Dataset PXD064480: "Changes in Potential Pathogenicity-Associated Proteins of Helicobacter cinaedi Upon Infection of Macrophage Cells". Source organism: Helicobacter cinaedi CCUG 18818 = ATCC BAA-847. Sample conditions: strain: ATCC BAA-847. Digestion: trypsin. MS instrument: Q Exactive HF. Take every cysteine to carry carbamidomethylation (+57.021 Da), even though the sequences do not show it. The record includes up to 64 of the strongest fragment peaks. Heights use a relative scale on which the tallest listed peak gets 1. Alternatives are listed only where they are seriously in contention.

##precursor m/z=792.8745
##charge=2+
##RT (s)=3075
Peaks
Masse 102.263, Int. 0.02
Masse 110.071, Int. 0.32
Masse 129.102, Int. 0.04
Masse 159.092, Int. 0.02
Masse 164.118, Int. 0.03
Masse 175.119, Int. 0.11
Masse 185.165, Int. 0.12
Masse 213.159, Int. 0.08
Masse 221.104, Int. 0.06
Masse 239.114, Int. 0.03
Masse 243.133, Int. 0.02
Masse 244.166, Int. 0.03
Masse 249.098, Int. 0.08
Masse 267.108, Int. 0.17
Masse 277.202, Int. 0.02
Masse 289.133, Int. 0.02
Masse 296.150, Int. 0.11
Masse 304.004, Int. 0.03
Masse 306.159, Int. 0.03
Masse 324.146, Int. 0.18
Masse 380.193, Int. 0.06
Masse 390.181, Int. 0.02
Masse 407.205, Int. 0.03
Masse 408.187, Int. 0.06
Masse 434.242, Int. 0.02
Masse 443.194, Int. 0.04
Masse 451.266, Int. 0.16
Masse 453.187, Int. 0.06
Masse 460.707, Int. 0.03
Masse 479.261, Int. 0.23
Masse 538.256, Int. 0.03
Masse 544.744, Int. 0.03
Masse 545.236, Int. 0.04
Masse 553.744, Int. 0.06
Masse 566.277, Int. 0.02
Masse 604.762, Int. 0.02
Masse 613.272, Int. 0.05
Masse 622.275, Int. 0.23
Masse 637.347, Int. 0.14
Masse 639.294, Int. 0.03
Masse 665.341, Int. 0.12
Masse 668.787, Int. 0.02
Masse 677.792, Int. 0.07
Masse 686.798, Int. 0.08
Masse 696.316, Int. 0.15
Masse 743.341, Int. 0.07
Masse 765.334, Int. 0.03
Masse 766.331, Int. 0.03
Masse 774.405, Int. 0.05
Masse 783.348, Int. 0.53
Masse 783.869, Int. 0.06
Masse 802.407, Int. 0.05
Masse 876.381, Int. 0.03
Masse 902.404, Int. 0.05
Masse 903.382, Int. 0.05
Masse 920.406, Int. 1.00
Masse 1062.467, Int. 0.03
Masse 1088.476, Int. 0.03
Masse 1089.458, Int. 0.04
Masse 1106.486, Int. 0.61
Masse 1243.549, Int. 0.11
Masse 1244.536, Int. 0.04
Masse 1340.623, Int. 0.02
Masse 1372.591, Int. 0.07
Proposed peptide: VLEHWHSGTMTMR
Estimated confidence: secure
Competing matches: none
Formula: C68H105N21O19S2 | Calculated monoisotopic mass: 1583.7337 Da | Mass error: +0.5 ppm | Intensity explained: 90% | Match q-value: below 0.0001 | Species: Helicobacter cinaedi | Residues the ladder does not order: T9-M10
Explained peaks: 920.41 [y8]; 1106.49 [y9]; 783.35 [y7]; 110.07 [immonium H]; 479.26 [b4]; 622.28 [y10^2]; 324.15 [internal HW]; 267.11 [internal EH]; 451.27 [a4]; 696.32 [y6]; 637.35 [a5]; 665.34 [b5]; 185.17 [a2]; 1243.55 [y10]; 296.15 [internal HW-CO]; 175.12 [y1]; 213.16 [b2]; 249.10 [internal EH-H2O]; 686.80 [y11^2]; 677.79 [y11-H2O^2]; 1372.59 [y11]; 743.34 [y12^2]; 553.74 [y9^2]; 380.19 [internal LEH]; 453.19 [internal EHW]; 783.87 [precursor-H2O^2]; 902.40 [y8-H2O]; 903.38 [y8-NH3]; 802.41 [b6]; 774.41 [a6]; 613.27 [y10-H2O^2]; 1089.46 [y9-NH3]; 545.24 [y9-NH3^2]; 239.11 [internal EH-CO]; 407.21 [y3]; 639.29 [y5]; 1088.48 [y9-H2O]; 460.71 [y8^2]; 765.33 [y7-H2O]; 306.16 [y2]; 544.74 [y9-H2O^2]; 289.13 [y2-NH3]; 159.09 [immonium W]; 390.18 [y3-NH3]; 243.13 [internal LE]